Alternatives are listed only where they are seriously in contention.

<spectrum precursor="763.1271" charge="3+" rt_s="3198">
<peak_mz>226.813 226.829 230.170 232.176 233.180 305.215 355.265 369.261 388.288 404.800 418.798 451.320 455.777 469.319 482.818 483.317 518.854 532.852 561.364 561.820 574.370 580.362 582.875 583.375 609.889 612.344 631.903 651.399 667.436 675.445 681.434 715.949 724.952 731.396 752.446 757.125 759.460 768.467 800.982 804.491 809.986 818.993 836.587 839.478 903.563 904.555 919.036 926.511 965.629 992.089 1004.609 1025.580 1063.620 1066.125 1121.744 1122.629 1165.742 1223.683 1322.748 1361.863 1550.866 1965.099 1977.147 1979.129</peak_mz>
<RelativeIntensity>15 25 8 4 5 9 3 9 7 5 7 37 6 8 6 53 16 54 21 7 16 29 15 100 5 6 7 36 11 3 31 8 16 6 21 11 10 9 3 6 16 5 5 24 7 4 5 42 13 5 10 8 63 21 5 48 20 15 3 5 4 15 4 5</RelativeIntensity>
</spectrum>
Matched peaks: 305.215: whole tag; 369.261: b1++; 418.798: b2++; 451.320: y1; 483.317: b3++; 532.852: b4++; 561.820: y8++; 574.370: b5-H2O++; 580.362: y2; 583.375: b5++; 612.344: y9++; 631.903: b6++; 651.399: y3; 681.434: b7++; 715.949: b8-H2O++; 724.952: b8++; 752.446: y4; 757.125: parent-H2O+++; 759.460: b9-H2O++; 768.467: b9++; 809.986: b10-H2O++; 818.993: b10++; 836.587: b2; 839.478: y5; 919.036: b12++; 926.511: y6; 965.629: b3; 1025.580: y7; 1122.629: y8; 1165.742: b5; 1223.683: y9; 1322.748: y10; 1361.863: b7; 1550.866: y12
Rank 1: (tmtpro)-K(tmtpro)VEVTPVSSTAEK(tmtpro), probability 99%
Formula: C83[13C]21H178N18[15N]6O31
Matched intensity: 69%
Bonds covered: 12 of 12
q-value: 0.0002
Source protein: DEAD-box ATP-dependent RNA helicase RhpA (rhlE, Q6MR64)
Measured neutral mass: 2286.359 Da
Residues the ladder does not order: none

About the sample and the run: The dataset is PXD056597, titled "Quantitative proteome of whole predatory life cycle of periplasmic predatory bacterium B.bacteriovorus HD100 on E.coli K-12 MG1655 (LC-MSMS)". This one is from Bdellovibrio bacteriovorus HD100. Sample conditions: strain: HD100 and K-12 MG1655; material: cell pellet; genotype: wild type; medium: Ca/HEPES buffer. Digestion of the proteins employed trypsin. MS instrument: Orbitrap Fusion Lumos.